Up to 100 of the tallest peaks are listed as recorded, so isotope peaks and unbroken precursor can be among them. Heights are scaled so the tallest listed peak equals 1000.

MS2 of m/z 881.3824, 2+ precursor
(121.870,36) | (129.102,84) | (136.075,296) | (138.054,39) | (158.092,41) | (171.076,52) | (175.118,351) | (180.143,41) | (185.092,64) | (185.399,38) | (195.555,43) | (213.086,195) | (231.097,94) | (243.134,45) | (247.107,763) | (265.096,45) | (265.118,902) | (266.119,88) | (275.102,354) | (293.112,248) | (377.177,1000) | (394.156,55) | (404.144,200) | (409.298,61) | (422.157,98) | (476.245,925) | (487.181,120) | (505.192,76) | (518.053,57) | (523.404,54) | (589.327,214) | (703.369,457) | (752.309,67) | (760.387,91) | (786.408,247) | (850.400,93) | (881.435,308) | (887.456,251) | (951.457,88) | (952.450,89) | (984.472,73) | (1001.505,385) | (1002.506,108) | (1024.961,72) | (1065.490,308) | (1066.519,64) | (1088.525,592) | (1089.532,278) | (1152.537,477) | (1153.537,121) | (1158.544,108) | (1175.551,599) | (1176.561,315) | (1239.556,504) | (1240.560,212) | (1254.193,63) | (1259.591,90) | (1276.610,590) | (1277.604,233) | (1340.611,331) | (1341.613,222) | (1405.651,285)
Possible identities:
  EYETSSNTM(ox)NIVSDR | confident, 99%
Chemical formula: C70H112N20O31S; Explained intensity: 72%; Backbone bonds with an ion: 12 of 14; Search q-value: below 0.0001; Residues whose order the peaks leave open: E1-Y2, S13-D14
Annotation: 136.075 is imm(Y), 158.092 is y1-NH3, 175.118 is y1, 213.086 is internal ET-H2O, 231.097 is internal ET, 265.118 is a2, 266.119 is a2 iso1, 275.102 is b2-H2O, 293.112 is b2, 377.177 is y3, 394.156 is a3, 404.144 is b3-H2O, 422.157 is b3, 476.245 is y4, 505.192 is b4-H2O, 589.327 is y5, 703.369 is y6, 786.408 is y7-CH4SO, 850.400 is y7, 887.456 is y8-CH4SO, 951.457 is y8, 1065.490 is y9, 1088.525 is y10-CH4SO, 1089.532 is y10-CH4SO iso1, 1152.537 is y10, 1153.537 is y10 iso1, 1239.556 is y11, 1240.560 is y11 iso1, 1276.610 is y12-CH4SO, 1277.604 is y12-CH4SO iso1, 1340.611 is y12, 1341.613 is y12 iso1, 1405.651 is y13-CH4SO

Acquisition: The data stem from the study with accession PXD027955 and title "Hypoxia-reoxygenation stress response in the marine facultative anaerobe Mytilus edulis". The biological material was derived from Mytilus edulis. Sample conditions: material: digestive gland mitochondria; extract: phosphoprotein enrichment; treatment: normoxic control. Cleaved with trypsin. Recorded on Q Exactive.